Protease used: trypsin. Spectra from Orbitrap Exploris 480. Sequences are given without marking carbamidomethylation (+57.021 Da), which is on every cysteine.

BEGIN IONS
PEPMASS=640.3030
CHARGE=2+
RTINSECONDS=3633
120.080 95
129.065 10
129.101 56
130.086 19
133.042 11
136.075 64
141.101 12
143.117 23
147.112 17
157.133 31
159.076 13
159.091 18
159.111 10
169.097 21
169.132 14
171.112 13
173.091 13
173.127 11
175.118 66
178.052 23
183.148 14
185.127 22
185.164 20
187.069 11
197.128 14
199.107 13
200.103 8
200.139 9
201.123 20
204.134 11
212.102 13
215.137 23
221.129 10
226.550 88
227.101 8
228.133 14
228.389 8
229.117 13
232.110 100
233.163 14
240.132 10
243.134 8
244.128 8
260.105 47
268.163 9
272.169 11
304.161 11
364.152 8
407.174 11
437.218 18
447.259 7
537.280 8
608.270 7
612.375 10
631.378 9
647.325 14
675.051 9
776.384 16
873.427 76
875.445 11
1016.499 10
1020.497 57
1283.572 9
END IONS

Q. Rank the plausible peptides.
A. CVFPELTEER (confidence 0.99)

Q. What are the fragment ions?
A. 232.110 -> a2 | 120.080 -> imm(F) | 873.427 -> y7 | 175.118 -> y1 | 1020.497 -> y8 | 260.105 -> b2 | 437.218 -> y7++ | 776.384 -> y6 | 133.042 -> a1 | 304.161 -> y2 | 407.174 -> b3

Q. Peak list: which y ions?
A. y1, y2, y6, y7 and y8.